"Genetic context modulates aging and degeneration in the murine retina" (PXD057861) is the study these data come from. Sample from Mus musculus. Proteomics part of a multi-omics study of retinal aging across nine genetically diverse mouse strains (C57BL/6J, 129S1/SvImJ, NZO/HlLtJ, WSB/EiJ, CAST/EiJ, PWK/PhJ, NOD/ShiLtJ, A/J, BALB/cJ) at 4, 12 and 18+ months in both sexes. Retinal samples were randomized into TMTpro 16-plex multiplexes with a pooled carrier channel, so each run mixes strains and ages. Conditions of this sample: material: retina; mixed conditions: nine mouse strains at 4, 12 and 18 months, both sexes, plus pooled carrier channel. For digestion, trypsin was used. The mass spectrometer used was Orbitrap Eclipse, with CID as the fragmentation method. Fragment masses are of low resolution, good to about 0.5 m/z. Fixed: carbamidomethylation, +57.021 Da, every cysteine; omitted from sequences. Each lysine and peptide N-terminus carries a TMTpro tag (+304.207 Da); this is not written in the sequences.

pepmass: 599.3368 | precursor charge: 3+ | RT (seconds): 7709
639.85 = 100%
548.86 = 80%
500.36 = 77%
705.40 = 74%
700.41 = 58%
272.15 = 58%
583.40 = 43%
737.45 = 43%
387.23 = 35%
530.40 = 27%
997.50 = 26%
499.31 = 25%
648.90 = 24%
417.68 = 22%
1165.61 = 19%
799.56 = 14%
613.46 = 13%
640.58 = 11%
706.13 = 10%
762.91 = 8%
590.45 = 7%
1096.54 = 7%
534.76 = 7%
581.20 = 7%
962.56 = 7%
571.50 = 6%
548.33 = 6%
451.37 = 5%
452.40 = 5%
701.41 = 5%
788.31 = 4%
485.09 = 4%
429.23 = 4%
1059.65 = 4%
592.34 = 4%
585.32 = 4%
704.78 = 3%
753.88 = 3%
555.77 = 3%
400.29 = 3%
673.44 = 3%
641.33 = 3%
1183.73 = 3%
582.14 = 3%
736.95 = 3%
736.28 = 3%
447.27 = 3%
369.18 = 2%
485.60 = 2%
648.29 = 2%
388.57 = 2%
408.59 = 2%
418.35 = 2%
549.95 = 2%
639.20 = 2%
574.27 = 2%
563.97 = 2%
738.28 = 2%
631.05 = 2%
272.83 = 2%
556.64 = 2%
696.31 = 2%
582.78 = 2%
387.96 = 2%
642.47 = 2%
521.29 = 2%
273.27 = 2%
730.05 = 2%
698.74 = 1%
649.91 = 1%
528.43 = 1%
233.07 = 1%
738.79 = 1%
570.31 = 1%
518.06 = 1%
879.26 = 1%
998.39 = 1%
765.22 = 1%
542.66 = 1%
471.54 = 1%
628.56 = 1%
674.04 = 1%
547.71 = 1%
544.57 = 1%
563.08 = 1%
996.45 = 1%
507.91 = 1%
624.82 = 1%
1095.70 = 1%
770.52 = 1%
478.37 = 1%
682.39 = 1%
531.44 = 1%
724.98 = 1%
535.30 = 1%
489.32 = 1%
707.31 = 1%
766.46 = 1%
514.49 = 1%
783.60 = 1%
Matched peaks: [(639.85, "b9-H2O²⁺"), (548.86, "b7²⁺"), (500.36, "y4"), (705.40, "b10²⁺"), (700.41, "y6"), (272.15, "y2"), (583.40, "b8-H2O²⁺"), (737.45, "b4"), (387.23, "y3"), (530.40, "y9²⁺"), (997.50, "b6"), (499.31, "b6²⁺"), (648.90, "b9²⁺"), (417.68, "b5²⁺"), (1165.61, "b8-H2O"), (799.56, "y7"), (613.46, "y5"), (762.91, "b11²⁺"), (590.45, "b3"), (1096.54, "b7"), (962.56, "y8"), (701.41, "y6 isotope"), (1059.65, "y9"), (592.34, "b8²⁺"), (400.29, "y7²⁺"), (1183.73, "b8"), (447.27, "a2"), (418.35, "b1"), (738.28, "b4 isotope"), (998.39, "b6 isotope")]
Ranking:
#1 LGDFPYVSILDPR (confident, 99%)
Modified residues: only the fixed ones | Calculated mass: 1794.9841 Da | Error: +2.5 ppm | Explained intensity: 82% | Protein match: UBX domain-containing protein 7 (Ubxn7, Q6P5G6) | Location: 200-212 | Residues whose order the peaks leave open: G2-D3, P12-R13